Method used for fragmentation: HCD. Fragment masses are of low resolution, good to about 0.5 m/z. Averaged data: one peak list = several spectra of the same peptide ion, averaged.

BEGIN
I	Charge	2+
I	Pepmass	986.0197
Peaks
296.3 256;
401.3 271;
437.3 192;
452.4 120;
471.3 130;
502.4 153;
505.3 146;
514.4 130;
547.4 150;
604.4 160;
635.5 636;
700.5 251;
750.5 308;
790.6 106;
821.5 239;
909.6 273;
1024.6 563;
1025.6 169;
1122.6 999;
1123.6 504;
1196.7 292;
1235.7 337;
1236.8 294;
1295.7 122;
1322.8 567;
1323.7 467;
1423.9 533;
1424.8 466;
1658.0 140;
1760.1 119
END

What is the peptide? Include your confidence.
IVTSFTSLVDSADFLEVK [firm, 99%]

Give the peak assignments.
| m/z | ion |
|---|---|
| 296.3 | b3-H2O |
| 401.3 | b4 |
| 471.3 | y4-NH3 |
| 635.5 | y5 |
| 750.5 | y6 |
| 821.5 | y7 |
| 1122.6 | y10 |
| 1123.6 | y10+i |
| 1235.7 | y11 |
| 1236.8 | y11+i |
| 1322.8 | y12 |
| 1323.7 | y12+i |
| 1423.9 | y13 |
| 1424.8 | y13+i |
| 1658.0 | y15 |